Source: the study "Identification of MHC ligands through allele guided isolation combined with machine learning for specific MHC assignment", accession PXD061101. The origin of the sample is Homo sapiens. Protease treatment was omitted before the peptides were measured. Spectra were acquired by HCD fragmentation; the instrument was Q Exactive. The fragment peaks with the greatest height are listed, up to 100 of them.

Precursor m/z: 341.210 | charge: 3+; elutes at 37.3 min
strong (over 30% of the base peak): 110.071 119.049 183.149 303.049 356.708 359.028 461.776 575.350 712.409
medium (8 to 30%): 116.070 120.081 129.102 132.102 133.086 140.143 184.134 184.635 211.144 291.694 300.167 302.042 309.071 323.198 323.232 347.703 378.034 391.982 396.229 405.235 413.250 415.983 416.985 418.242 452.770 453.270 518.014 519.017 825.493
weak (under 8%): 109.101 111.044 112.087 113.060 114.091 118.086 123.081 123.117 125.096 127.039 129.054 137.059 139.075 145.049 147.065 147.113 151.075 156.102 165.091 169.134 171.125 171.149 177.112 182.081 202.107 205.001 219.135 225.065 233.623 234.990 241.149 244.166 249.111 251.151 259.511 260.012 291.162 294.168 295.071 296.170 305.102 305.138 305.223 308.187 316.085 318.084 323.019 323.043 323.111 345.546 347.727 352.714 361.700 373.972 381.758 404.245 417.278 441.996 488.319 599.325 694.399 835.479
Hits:
1. VPLHSRISL (99%)
Elemental formula: C46H80N14O12
Monoisotopic mass: 1020.6080 Da
Bonds covered: 7 of 8
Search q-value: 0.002
Neutral mass: 1020.608 Da
Fragment ions:
y6^2: 356.71
y6: 712.41
y8^2: 461.78
y5: 575.35
immonium H: 110.07
y7^2: 413.25
y7: 825.49
y6-H2O^2: 347.70
y1: 132.10
y8-H2O^2: 452.77
y2: 219.14
y7-H2O^2: 404.25
y8^3: 308.19
y4: 488.32
y1-H2O: 114.09
y6-H2O: 694.40
immonium R-NH3: 112.09
a2: 169.13